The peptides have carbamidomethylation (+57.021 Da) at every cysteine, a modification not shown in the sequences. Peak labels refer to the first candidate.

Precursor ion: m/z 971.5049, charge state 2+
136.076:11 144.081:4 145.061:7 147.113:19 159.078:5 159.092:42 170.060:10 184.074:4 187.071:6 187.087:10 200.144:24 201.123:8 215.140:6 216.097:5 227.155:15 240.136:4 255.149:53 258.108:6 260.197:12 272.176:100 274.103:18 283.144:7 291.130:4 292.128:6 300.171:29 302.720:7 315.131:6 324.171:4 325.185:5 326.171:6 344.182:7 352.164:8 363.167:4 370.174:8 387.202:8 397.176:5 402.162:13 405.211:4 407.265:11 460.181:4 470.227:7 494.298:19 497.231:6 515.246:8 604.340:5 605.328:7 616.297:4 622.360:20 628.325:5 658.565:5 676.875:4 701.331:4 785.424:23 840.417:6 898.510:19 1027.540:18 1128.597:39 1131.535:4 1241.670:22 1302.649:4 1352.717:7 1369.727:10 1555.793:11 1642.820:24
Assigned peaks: 136.076 [imm(Y)]; 145.061 [SG internal]; 147.113 [y(1)]; 159.092 [imm(W)]; 187.071 [GE internal]; 201.123 [LS internal]; 215.140 [LT internal]; 216.097 [QS internal]; 258.108 [EQ internal]; 260.197 [y(2)]; 272.176 [a(2)]; 274.103 [SGE internal]; 292.128 [YQ internal]; 300.171 [b(2)]; 315.131 [GEQ internal]; 326.171 [LTE-18 internal]; 344.182 [LTE internal]; 363.167 [QSF internal]; 387.202 [b(3)]; 402.162 [SGEQ internal]; 405.211 [LYQ internal]; 407.265 [y(3)]; 494.298 [y(4)]; 604.340 [y(5)-18]; 605.328 [y(5)-17]; 622.360 [y(5)]; 701.331 [b(6)]; 785.424 [y(6)]; 898.510 [y(7)]; 1027.540 [y(8)]; 1128.597 [y(9)]; 1241.670 [y(10)]; 1302.649 [b(11)-18]; 1352.717 [y(11)-17]; 1369.727 [y(11)]; 1555.793 [y(13)]; 1642.820 [y(14)]
Match: WLSGEQLTELYQSFIK - firm
Formula: C91H136N20O27 | Error: +3.5 ppm | Explained intensity: 71% | Residues whose order the peaks leave open: W1-L2, G4-E5

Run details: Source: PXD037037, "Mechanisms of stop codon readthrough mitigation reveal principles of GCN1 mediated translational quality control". The study covers Caenorhabditis elegans and Homo sapiens. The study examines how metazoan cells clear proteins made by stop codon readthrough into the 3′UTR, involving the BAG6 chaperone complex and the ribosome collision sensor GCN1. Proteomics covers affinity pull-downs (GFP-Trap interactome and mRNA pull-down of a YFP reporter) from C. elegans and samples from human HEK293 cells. Peptides were produced with trypsin as the protease. Acquisition: HCD on Q Exactive HF.